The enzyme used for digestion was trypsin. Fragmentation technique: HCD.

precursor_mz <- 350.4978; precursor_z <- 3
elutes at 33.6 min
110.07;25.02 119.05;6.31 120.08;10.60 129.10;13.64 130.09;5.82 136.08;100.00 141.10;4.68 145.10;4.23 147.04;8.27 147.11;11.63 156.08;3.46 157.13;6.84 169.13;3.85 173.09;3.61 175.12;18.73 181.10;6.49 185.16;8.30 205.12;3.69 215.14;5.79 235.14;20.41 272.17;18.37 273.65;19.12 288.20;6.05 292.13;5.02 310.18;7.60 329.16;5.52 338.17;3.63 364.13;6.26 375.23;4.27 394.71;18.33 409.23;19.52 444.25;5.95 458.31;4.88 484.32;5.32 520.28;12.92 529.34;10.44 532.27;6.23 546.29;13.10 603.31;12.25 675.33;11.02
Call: SEASEHHPR
P(correct): 0.99
Runners-up: none found
Calculated monoisotopic mass: 1048.4686 Da; Intensity explained: 29%; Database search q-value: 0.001; Species: Homo sapiens; Stretches of unproven order: S1-S4
Peak labels:
110.07,Imm-H
175.12,y1
205.12,y3(2+)
272.17,y2
273.65,y4(2+)
329.16,y5-H2O(2+)
338.17,y5(2+)
409.23,y3
546.29,y4
675.33,y5